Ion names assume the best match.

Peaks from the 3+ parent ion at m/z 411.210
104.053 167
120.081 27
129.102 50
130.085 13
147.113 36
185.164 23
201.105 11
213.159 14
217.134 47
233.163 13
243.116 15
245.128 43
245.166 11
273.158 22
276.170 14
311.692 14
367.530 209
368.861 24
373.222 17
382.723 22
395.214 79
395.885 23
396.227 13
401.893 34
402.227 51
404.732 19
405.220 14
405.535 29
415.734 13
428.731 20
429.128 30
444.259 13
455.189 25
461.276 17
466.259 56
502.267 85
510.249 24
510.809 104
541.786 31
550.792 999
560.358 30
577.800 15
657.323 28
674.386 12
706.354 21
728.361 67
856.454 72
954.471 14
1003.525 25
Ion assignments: 147.113 y1 +K; 657.323 y5; 728.361 y6 +A; 856.454 y7 +K; 428.731 y7++; 1003.525 y8 +F; 502.267 y8++; 550.792 y9++ +P; 367.530 y9+++; 129.102 y1-H2O; 130.085 y1-NH3; 276.170 y2-H2O; 541.786 y9-H2O++; 201.105 a2; 405.535 prec-NH3+++; 217.134 internal-PF-CO; 245.128 internal-PF; 373.222 internal-PFK; 444.259 internal-PFKA; 706.354 internal-PFKAFD; 104.053 imm M; 120.081 imm F
Putative peptide: MPFKAFDTFK, confident
Mods: none | Calculated mass: 1230.6107 Da | Matched intensity: 73% | Cleavages seen: 6 of 9 | Measured neutral mass: 1230.608 Da

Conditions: Experimental condition: run type: standard. Fragmentation | HCD. Material: synthetic peptides.